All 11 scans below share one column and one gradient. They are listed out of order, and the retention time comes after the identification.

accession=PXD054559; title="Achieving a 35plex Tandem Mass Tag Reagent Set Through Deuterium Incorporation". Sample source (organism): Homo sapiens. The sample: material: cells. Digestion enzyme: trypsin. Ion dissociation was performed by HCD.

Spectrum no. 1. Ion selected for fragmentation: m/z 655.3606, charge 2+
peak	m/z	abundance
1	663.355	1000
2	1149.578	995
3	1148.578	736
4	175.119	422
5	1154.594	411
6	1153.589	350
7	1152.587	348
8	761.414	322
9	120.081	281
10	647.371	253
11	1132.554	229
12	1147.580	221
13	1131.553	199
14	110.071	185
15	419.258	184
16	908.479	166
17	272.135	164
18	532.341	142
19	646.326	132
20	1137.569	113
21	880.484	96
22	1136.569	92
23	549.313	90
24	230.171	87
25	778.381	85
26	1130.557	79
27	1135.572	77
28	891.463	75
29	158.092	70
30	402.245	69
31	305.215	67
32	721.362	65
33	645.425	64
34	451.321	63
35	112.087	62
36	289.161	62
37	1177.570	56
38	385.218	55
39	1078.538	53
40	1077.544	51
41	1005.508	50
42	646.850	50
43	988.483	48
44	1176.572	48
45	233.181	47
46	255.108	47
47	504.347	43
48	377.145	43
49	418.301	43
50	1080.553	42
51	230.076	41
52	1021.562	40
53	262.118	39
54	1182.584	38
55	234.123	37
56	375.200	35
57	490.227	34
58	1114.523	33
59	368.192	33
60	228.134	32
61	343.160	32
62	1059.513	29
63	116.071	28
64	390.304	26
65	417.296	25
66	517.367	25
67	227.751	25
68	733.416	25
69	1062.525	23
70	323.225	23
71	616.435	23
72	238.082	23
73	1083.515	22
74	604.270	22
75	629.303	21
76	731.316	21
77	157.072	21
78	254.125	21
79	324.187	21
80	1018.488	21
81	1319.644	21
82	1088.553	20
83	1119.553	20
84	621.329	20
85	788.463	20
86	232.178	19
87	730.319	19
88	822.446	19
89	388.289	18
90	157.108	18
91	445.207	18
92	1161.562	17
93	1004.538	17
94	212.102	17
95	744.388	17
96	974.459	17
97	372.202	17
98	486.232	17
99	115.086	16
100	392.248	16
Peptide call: (tmtpro)-NIDNFLNR, 99%
Peak assignments: 663.355: y5, 175.119: y1, 761.414: b4, 120.081: Imm-F, 647.371: b3, 419.258: b1, 908.479: b5, 272.135: y2-NH3, 532.341: b2, 646.326: y5-NH3, 880.484: a5, 549.313: y4, 778.381: y6, 891.463: y7, 158.092: y1-NH3, 402.245: y3, 305.215: cleaved tag, 112.087: Imm-R-NH3, 289.161: y2, 385.218: y3-NH3, 646.850: p-NH3^2, 504.347: a2, 377.145: int. DNF, 1021.562: b6, 375.200: int. NFL, 490.227: int. IDNF, 343.160: int. IDN, 733.416: a4, 157.108: y1-H2O, 1004.538: b6-NH3, 744.388: b4-NH3
Elution time: 47.9 minutes

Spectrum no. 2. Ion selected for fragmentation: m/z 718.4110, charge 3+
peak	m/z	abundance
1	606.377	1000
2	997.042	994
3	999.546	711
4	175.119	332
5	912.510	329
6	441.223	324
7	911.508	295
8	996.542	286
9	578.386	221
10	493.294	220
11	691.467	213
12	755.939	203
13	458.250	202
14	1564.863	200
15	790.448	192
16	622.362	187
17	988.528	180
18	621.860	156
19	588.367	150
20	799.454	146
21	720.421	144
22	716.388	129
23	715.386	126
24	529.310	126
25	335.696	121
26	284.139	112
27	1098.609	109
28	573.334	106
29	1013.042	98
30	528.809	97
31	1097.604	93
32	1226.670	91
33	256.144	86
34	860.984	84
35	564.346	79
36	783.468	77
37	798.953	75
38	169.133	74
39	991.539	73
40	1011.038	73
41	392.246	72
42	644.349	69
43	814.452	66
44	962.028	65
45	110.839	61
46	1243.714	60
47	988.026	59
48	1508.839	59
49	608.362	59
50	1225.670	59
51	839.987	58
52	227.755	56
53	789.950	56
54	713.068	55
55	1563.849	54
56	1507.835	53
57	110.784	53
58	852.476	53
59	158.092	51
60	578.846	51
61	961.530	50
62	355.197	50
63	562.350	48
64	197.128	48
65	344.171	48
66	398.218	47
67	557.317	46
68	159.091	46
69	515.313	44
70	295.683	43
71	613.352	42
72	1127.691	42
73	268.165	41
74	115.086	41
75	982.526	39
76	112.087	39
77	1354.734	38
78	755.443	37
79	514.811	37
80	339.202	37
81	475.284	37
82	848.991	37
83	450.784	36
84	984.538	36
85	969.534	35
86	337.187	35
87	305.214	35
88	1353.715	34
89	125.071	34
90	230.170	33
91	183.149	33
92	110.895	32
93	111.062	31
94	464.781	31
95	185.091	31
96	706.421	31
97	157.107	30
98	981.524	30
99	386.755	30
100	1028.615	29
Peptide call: (tmtpro)-ERPLQQVSPVASVPWR, 99%
Peak assignments: 175.119: y1, 912.510: y8 isotope, 441.223: y3-NH3, 911.508: y8, 458.250: y3, 790.448: b12-NH3^2, 622.362: b8^2 isotope, 621.860: b8^2, 715.386: y6, 529.310: b6^2 isotope, 335.696: b3-NH3^2, 1098.609: y10 isotope, 573.334: b2-NH3, 528.809: b6^2, 1097.604: y10, 783.468: b4-NH3, 798.953: b12^2, 644.349: y5, 814.452: y7, 1225.670: y11, 839.987: b13-NH3^2, 789.950: b12-H2O^2, 1563.849: y14, 158.092: y1-NH3, 355.197: int. SPVA, 344.171: y2-NH3, 557.317: y4, 159.091: Imm-W, 295.683: b2^2, 613.352: b8-NH3^2, 268.165: int. PVA, 112.087: Imm-R-NH3, 755.443: b11^2, 339.202: int. PLQ, 305.214: cleaved tag, 1353.715: y12, 464.781: b5^2, 157.107: y1-H2O, 981.524: y9-NH3
Elution time: 55.1 minutes

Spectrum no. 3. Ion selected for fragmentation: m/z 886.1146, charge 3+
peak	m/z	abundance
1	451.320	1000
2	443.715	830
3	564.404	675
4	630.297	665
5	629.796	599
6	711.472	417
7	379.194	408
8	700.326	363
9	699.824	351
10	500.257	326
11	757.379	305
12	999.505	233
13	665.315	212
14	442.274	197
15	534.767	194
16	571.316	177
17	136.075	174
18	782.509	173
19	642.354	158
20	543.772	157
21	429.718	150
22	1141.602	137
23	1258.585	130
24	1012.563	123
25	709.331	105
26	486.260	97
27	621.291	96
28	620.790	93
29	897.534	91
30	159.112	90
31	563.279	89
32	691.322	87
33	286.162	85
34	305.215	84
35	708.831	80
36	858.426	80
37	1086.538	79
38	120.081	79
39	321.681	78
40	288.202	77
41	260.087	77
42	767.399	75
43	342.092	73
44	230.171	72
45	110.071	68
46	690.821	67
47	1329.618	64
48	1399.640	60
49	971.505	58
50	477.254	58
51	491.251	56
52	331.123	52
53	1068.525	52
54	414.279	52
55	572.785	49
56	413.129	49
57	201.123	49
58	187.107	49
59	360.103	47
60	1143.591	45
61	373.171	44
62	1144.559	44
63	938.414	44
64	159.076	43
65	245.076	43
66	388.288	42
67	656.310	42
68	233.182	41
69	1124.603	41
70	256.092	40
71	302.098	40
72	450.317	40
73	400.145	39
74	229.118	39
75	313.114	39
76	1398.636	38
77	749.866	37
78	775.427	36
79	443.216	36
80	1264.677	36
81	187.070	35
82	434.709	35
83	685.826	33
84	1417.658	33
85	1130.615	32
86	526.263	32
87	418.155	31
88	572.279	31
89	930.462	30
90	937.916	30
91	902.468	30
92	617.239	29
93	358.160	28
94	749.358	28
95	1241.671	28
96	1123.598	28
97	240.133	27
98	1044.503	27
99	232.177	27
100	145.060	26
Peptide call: (tmtpro)-HEADELSGDASVEDDAFIK(tmtpro), 99%
Peak assignments: 451.320: y1, 443.715: b5^2, 564.404: y2, 630.297: b9^2 isotope, 629.796: b9^2, 711.472: y3, 379.194: b4^2, 700.326: b11-H2O^2 isotope, 699.824: b11-H2O^2, 500.257: b6^2, 757.379: b4, 999.505: b6, 665.315: b10^2, 442.274: b1, 534.767: b7-H2O^2, 571.316: b2, 782.509: y4, 642.354: b3, 543.772: b7^2, 1141.602: y7, 1258.585: b9, 1012.563: y6, 709.331: b11^2 isotope, 621.291: b9-H2O^2 isotope, 620.790: b9-H2O^2, 897.534: y5, 159.112: int. SV-CO, 563.279: b8-H2O^2, 286.162: b2^2, 305.215: cleaved tag, 708.831: b11^2, 1086.538: b7, 120.081: Imm-F, 321.681: b3^2, 260.087: int. SGD, 342.092: int. EDD-H2O, 110.071: Imm-H, 1329.618: b10, 1399.640: b11-H2O isotope, 971.505: a6, 491.251: b6-H2O^2, 331.123: int. SGDA, 1068.525: b7-H2O, 414.279: a1, 201.123: int. LS, 187.107: int. SV, 360.103: int. EDD, 373.171: int. LSGD, 938.414: b15^2 isotope, 159.076: int. AS, 245.076: int. DE, 656.310: b10-H2O^2, 302.098: int. DDA, 229.118: int. VE, 1398.636: b11-H2O, 749.866: b12-H2O^2 isotope, 187.070: int. AD, 434.709: b5-H2O^2, 572.279: b8^2, 937.916: b15^2, 358.160: int. DEL, 749.358: b12-H2O^2, 1123.598: y7-H2O, 145.060: int. SG
Elution time: 54.0 minutes

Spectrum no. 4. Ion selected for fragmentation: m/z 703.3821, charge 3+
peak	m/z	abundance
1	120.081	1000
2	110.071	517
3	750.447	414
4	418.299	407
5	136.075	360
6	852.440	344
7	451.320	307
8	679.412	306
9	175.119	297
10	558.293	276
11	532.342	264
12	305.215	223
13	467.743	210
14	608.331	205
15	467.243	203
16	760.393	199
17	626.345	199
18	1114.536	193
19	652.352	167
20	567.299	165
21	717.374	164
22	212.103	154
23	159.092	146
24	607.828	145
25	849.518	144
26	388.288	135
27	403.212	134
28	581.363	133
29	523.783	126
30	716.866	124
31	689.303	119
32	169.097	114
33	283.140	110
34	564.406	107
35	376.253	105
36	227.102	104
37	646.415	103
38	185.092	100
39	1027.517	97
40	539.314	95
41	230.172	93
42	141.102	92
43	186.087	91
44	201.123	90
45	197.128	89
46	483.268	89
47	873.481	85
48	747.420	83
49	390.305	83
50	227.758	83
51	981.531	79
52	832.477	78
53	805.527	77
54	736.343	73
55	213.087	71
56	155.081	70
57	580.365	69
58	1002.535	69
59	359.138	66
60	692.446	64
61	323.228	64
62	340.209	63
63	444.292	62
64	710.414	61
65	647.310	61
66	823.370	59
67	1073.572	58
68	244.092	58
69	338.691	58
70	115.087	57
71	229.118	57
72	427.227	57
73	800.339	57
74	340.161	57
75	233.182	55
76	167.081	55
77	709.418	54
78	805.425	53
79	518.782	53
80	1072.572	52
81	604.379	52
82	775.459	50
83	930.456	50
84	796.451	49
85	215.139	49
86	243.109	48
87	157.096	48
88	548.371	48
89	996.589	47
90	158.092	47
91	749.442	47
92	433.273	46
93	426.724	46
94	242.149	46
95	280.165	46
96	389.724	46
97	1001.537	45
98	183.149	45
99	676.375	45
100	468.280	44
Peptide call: (tmtpro)-YGTPELAAQIIQASGER, 99%
Peak assignments: 136.075: Imm-Y, 852.440: b5, 175.119: y1, 305.215: cleaved tag, 608.331: b3-H2O, 760.393: y7, 626.345: b3, 873.481: y8, 647.310: y6, 1073.572: y10 isotope, 1072.572: y10, 158.092: y1-NH3, 1001.537: y9, 468.280: b1
Elution time: 73.3 minutes

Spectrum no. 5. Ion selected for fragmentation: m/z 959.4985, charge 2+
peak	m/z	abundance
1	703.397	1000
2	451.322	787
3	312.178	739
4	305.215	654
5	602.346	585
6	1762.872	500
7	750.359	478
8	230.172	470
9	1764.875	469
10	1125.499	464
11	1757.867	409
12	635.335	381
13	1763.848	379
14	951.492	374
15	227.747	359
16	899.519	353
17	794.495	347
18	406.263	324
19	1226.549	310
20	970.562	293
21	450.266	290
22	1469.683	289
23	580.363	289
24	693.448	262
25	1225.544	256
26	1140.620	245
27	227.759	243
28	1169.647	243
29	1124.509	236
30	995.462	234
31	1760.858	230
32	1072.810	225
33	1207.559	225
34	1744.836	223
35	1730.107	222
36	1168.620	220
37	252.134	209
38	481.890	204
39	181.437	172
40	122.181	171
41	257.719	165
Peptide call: (tmtpro)-TNDDSSAETIEK(tmtpro), 99%
Peak assignments: 451.322: y1, 305.215: cleaved tag, 750.359: b4, 635.335: b3, 794.495: y4, 406.263: b1, 1226.549: b9 isotope, 580.363: y2, 693.448: y3, 1225.544: b9, 1124.509: b8, 995.462: b7
Elution time: 22.8 minutes

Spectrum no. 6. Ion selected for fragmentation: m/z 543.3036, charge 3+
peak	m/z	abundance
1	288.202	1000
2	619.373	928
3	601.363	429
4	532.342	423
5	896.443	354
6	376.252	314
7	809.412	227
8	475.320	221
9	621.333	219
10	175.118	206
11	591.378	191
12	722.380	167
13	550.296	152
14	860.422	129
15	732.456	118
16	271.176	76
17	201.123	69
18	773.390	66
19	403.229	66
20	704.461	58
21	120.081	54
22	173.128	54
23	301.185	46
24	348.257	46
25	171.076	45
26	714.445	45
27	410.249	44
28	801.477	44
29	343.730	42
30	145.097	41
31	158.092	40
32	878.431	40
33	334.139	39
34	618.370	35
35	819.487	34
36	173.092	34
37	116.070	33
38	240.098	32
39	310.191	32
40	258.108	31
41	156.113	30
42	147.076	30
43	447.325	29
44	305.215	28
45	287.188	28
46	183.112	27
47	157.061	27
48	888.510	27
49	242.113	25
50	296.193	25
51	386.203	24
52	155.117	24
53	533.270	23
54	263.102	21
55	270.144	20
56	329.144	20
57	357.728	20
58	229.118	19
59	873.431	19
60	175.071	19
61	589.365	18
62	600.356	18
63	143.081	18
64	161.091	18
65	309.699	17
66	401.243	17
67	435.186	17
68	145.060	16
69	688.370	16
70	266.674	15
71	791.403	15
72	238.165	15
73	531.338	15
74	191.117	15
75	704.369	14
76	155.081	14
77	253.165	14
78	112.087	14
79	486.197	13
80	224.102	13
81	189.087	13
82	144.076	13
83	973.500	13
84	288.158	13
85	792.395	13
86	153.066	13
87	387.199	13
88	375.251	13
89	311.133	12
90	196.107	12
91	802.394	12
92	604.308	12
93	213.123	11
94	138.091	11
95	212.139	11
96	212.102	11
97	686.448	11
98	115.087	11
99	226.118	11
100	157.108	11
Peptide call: (tmtpro)-AVGSISSTAFDIR, 99%
Peak assignments: 288.202: y2, 619.373: b4, 601.363: b4-H2O, 532.342: b3, 896.443: y8, 376.252: b1, 809.412: y7, 475.320: b2, 621.333: y5, 175.118: y1, 591.378: a4, 722.380: y6, 550.296: y4, 732.456: b5, 271.176: y2-NH3, 201.123: int. SI, 403.229: y3, 704.461: a5, 120.081: Imm-F, 173.128: int. SI-CO, 348.257: a1, 171.076: int. ST-H2O, 714.445: b5-H2O, 801.477: b6-H2O, 145.097: int. TA-CO, 158.092: y1-NH3, 878.431: y8-H2O, 334.139: int. AFD, 819.487: b6, 173.092: int. TA, 147.076: int. SS-CO, 447.325: a2, 305.215: cleaved tag, 183.112: int. SI-H2O, 157.061: int. SS-H2O, 888.510: b7-H2O, 386.203: y3-NH3, 533.270: y4-NH3, 263.102: int. FD, 229.118: int. DI, 175.071: int. SS, 161.091: int. ST-CO, 435.186: int. TAFD, 145.060: int. GS, 791.403: y7-H2O, 704.369: y6-H2O, 155.081: int. TA-H2O, 112.087: Imm-R-NH3, 189.087: int. ST, 604.308: y5-NH3, 157.108: y1-H2O
Elution time: 59.2 minutes

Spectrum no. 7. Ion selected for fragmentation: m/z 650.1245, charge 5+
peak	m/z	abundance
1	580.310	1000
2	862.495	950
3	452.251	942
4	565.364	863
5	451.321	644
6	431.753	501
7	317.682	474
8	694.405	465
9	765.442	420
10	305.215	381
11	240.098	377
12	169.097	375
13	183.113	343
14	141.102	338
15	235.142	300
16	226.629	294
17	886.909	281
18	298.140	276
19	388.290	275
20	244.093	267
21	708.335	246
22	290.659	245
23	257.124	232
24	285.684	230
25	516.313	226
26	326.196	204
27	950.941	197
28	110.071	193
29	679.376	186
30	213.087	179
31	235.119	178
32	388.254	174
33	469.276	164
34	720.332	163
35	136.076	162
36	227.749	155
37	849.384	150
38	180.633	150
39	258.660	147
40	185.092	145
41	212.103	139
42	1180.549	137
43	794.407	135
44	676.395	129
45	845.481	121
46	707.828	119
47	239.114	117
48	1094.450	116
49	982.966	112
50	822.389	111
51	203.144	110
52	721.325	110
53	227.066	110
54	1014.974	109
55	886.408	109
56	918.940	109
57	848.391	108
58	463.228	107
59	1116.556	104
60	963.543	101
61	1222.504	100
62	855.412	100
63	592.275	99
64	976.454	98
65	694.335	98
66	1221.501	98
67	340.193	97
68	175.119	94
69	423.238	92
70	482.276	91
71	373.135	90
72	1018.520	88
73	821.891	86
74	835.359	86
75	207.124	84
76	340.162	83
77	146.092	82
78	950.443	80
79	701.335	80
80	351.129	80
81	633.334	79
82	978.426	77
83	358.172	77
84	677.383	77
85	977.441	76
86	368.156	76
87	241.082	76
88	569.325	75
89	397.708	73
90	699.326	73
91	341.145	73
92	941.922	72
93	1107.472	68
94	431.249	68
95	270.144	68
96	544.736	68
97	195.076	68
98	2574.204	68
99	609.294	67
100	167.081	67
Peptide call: (tmtpro)-M(ox)QVDQEEPHVEEQQQQTPAENK(tmtpro), 99%
Peak assignments: 580.310: b2, 862.495: y5, 452.251: b1, 565.364: y2, 451.321: y1, 431.753: y5^2, 694.405: y3, 765.442: y4, 305.215: cleaved tag, 298.140: int. PAE, 516.313: b2-CH4SO, 110.071: Imm-H, 679.376: b3, 720.332: int. PHVEEQ, 1180.549: b7, 794.407: b4, 676.395: y3-H2O, 707.828: b9^2, 822.389: b11^2 isotope, 886.408: b12^2, 463.228: int. EPHV, 1116.556: b7-CH4SO, 963.543: y6, 592.275: int. PHVEE, 423.238: y5-NH3^2, 482.276: y6^2, 373.135: int. DQE, 821.891: b11^2, 340.162: int. QQT-H2O, 950.443: b13^2, 358.172: int. QQT, 677.383: y3-NH3, 699.326: b9-NH3^2, 941.922: b13-NH3^2, 270.144: int. TPA
Elution time: 21.6 minutes

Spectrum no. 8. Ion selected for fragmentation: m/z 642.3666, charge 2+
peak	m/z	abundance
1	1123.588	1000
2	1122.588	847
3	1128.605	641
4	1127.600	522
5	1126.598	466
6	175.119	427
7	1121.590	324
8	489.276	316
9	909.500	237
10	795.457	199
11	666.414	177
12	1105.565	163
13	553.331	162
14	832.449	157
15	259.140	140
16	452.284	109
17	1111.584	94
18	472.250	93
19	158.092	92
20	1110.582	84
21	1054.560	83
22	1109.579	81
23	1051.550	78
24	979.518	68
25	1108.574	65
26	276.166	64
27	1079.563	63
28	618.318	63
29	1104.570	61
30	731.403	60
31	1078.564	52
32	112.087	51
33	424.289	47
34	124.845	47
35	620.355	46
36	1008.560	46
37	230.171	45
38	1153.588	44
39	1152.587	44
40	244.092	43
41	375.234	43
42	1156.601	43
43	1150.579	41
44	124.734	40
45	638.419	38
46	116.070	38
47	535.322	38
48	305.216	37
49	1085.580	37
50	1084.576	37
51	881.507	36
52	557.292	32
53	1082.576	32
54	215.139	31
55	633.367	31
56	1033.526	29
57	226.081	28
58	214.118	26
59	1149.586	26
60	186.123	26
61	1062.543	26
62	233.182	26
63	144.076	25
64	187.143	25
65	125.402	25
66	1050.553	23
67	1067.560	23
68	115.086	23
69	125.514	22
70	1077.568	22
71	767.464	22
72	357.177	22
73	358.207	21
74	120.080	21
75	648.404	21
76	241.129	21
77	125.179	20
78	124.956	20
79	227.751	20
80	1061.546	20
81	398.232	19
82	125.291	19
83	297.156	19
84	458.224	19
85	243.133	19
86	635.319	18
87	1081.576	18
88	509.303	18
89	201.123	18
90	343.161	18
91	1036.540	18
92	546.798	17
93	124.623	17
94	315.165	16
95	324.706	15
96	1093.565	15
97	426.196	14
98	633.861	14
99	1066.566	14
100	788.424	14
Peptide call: (tmtpro)-FTIENVTR, 99%
Peak assignments: 175.119: y1, 489.276: y4, 909.500: b5, 795.457: b4, 666.414: b3, 553.331: b2, 832.449: y7, 259.140: y2-NH3, 452.284: b1, 472.250: y4-NH3, 158.092: y1-NH3, 276.166: y2, 618.318: y5, 731.403: y6, 112.087: Imm-R-NH3, 424.289: a1, 1008.560: b6, 375.234: y3, 638.419: a3, 535.322: b2-H2O, 305.216: cleaved tag, 881.507: a5, 633.367: p-H2O^2, 767.464: a4, 357.177: int. IEN, 358.207: y3-NH3, 120.080: Imm-F, 648.404: b3-H2O, 297.156: int. NVT-H2O, 458.224: int. TIEN, 343.161: int. ENV, 315.165: int. NVT, 633.861: p-NH3^2
Elution time: 45.8 minutes

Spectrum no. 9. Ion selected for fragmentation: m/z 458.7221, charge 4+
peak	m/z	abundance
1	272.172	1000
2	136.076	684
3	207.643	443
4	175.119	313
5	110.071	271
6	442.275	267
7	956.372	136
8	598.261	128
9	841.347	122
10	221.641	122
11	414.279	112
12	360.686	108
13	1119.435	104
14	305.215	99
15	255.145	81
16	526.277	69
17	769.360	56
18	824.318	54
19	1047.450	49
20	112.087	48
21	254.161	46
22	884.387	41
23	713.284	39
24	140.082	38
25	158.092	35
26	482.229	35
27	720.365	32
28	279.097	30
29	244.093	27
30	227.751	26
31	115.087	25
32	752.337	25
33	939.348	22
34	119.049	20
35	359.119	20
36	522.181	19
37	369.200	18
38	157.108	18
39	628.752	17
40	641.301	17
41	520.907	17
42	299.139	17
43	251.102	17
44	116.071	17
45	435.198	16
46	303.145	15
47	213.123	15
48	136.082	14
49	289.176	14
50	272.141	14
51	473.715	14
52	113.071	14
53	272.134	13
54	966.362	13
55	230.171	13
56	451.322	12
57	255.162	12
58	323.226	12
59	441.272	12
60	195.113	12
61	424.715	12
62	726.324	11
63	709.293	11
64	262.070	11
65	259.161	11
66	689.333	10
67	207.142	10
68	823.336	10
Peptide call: (tmtpro)-HYDQDYYRDPR, 98%
Peak assignments: 272.172: y2, 136.076: Imm-Y, 175.119: y1, 110.071: Imm-H, 442.275: b1, 598.261: int. DYYR, 221.641: b1^2, 414.279: a1, 360.686: b3^2, 305.215: cleaved tag, 255.145: y2-NH3, 526.277: y4-NH3, 112.087: Imm-R-NH3, 254.161: y2-H2O, 158.092: y1-NH3, 482.229: b5^2, 720.365: b3, 279.097: int. YD, 244.093: int. DQ, 359.119: int. DQD, 522.181: int. YDQD, 157.108: y1-H2O, 520.907: b9^3, 251.102: int. YD-CO, 435.198: int. YRD, 473.715: b5-NH3^2, 272.134: int. RD, 424.715: b4^2, 689.333: y5-NH3
Elution time: 12.1 minutes

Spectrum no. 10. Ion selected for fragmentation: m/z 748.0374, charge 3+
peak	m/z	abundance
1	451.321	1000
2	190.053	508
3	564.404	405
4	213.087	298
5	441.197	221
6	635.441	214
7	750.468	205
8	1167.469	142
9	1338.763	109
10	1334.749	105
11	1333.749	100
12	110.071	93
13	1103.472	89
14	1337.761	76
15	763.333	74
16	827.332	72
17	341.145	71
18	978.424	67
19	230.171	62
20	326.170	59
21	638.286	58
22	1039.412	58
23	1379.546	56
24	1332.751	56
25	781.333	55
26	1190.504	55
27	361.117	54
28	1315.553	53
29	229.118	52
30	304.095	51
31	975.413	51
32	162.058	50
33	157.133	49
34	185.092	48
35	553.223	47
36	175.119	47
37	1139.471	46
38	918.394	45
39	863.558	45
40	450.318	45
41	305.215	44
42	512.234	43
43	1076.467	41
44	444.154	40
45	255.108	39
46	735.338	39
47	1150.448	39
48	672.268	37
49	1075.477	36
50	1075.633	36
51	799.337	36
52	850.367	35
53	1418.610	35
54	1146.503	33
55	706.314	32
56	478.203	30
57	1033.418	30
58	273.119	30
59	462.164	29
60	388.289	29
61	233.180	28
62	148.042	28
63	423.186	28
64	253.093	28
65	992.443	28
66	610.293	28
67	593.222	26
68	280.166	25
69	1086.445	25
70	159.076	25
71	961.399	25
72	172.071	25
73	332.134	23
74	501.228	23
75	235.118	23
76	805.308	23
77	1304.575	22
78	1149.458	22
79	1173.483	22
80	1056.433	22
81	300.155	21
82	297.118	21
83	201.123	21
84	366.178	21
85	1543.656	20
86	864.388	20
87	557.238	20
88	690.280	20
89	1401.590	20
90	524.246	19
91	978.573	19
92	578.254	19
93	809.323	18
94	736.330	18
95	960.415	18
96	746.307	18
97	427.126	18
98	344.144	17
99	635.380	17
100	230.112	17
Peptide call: (ac)-M(ox)NGTLDHPDQPDLDAIK(tmtpro), 99%
Peak assignments: 451.321: y1, 190.053: b1, 564.404: y2, 213.087: int. PD, 441.197: int. PDLD, 635.441: y3, 750.468: y4, 1167.469: b10, 110.071: Imm-H, 1103.472: b10-CH4SO, 763.333: b7-CH4SO, 827.332: b7, 341.145: int. PDQ, 326.170: int. PDL, 1039.412: b9, 1379.546: b12, 361.117: b3, 1315.553: b12-CH4SO, 229.118: int. LD, 304.095: b2, 975.413: b9-CH4SO, 162.058: a1, 185.092: int. PD-CO, 553.223: int. PDQPD, 1139.471: a10, 863.558: y5, 305.215: cleaved tag, 512.234: int. PDLDA, 444.154: b4-H2O, 255.108: int. NGT-H2O, 1150.448: b10-NH3, 672.268: b6-H2O, 1075.633: y7, 799.337: a7, 478.203: int. HPDQ, 273.119: int. NGT, 462.164: b4, 253.093: int. DH, 159.076: int. GT, 172.071: int. NG, 235.118: int. HP, 1149.458: b10-H2O, 300.155: int. LDA, 297.118: b3-CH4SO, 201.123: int. LD-CO, 366.178: int. LDH, 1543.656: b14-CH4SO, 557.238: b5-H2O, 690.280: b6, 978.573: y6, 809.323: b7-H2O, 344.144: int. DLD
Elution time: 50.6 minutes

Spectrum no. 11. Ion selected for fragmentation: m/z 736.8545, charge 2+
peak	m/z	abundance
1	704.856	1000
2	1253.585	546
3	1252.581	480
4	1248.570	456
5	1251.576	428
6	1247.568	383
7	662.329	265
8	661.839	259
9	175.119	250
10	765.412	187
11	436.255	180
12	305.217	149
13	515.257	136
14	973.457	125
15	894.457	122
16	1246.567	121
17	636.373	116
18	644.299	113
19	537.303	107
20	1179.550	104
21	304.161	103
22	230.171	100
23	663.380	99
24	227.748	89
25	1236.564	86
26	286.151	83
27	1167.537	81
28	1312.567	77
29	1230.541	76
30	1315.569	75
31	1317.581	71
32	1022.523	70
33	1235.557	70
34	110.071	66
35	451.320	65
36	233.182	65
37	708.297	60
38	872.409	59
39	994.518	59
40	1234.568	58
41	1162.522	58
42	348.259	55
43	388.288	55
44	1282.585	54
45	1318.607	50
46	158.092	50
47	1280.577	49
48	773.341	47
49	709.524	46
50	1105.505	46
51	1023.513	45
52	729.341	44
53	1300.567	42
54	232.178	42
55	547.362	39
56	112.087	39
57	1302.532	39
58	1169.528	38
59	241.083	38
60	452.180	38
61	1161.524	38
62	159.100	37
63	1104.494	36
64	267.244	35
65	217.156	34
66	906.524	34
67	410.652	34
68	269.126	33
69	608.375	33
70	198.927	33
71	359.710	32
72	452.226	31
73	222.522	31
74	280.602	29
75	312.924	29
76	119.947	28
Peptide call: (tmtpro)-MTVEEQM(ox)ER, 99%
Peak assignments: 704.856: p-CH4SO^2, 175.119: y1, 765.412: b4, 436.255: b1, 305.217: cleaved tag, 515.257: y4-CH4SO, 973.457: y8-CH4SO, 894.457: b5, 636.373: b3, 644.299: y5-CH4SO, 537.303: b2, 304.161: y2, 286.151: y2-H2O, 1022.523: b6, 708.297: y5, 872.409: y7-CH4SO, 994.518: a6, 158.092: y1-NH3, 1280.577: b8-H2O, 773.341: y6-CH4SO, 112.087: Imm-R-NH3, 608.375: a3
Elution time: 16.3 minutes